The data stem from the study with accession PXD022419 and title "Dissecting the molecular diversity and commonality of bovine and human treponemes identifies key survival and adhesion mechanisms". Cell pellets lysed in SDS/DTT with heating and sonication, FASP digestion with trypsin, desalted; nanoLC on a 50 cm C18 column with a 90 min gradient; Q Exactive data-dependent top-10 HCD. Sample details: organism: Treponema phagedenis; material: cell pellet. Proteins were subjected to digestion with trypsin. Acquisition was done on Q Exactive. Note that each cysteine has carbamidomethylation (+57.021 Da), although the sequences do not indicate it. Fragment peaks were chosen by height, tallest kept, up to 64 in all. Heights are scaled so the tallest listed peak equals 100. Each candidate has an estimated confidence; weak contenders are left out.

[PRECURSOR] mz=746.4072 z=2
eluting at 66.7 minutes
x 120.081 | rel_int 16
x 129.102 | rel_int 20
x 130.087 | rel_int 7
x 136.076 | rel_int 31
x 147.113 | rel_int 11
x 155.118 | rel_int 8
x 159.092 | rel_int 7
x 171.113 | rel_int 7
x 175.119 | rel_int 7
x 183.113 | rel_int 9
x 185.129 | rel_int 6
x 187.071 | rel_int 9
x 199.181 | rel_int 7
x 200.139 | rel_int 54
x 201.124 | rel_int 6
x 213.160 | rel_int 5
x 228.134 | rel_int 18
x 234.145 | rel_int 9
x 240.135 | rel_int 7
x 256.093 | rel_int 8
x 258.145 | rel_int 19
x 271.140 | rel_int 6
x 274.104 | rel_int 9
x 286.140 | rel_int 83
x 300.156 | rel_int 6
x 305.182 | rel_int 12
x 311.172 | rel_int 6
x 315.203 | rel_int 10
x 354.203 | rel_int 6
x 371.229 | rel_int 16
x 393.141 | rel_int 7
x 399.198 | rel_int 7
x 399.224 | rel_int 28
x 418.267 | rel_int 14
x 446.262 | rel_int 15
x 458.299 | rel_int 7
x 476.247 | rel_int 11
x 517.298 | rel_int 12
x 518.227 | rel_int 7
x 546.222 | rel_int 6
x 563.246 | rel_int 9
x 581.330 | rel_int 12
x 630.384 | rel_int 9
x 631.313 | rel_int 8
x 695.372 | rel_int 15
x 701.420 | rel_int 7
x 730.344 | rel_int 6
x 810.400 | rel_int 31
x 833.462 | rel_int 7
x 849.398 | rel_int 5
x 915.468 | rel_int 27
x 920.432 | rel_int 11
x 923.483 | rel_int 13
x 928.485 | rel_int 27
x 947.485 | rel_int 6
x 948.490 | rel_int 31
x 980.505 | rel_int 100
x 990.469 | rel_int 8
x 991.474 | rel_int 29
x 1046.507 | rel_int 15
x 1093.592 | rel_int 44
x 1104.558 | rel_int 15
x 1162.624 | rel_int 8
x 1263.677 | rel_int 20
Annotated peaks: 147.113 y(1); 234.145 y(2); 305.182 y(3); 418.267 y(4); 581.330 y(5); 695.372 y(6); 810.400 y(7); 923.483 y(8); 980.505 y(9); 1093.592 y(10); 187.071 b(2); 286.140 b(3); 399.224 b(4); 129.102 y(1)-H2O; 130.087 y(1)-NH3; 258.145 a(3); 371.229 a(4); 171.113 int. IG; 185.129 int. LA; 213.160 int. VL; 393.141 int. DNY; 136.076 immonium Y
Assignment: ADVLIGIDNYLASK
Confidence: 99%
Calculated monoisotopic mass: 1490.7981 Da
Mass error: +1.2 ppm
Explained intensity: 50%
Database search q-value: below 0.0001
Protein match: ABC transporter, substrate-binding protein, thiB family (FUT82_04110, A0A0B7GV61)
Residues: 88-101
Precursor neutral mass: 1490.800 Da
Looks chimeric with: NITTIDMALAGLEK [z=2] - 228.134 b(2); 446.262 y(4); 517.298 y(5); 630.384 y(6); 701.420 y(7); 947.485 y(9)